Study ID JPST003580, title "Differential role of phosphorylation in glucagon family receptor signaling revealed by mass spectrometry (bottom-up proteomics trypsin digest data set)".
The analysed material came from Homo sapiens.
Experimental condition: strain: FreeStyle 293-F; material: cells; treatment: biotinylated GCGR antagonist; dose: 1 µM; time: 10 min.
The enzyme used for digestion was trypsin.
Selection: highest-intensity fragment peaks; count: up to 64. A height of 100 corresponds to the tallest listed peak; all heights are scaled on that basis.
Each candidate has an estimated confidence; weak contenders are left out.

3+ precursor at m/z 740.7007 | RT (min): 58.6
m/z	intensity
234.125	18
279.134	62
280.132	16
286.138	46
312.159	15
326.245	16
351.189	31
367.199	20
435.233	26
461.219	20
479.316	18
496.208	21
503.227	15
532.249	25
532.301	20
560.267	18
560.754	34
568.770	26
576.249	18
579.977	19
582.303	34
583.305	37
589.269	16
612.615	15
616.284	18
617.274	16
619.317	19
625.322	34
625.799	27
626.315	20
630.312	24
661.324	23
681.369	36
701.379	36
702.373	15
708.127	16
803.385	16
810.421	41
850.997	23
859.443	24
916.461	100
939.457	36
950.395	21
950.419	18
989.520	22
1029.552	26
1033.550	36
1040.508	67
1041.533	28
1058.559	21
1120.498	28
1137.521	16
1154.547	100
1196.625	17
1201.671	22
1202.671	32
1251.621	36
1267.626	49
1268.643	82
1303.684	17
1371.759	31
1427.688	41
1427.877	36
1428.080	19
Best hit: (cam)-FGQAATMEGIGAIGGTPPAFNR
Est. probability: 0.30
Precursor neutral mass: 2219.080 Da
Fragment matches: a2 = 234.125, y6^2 = 351.189, b4 = 461.219, b5 = 532.249, b6-17 = 616.284, y6 = 701.379, y8 = 859.443, y9 = 916.461, b9 = 950.395, y10 = 1029.552, b11 = 1120.498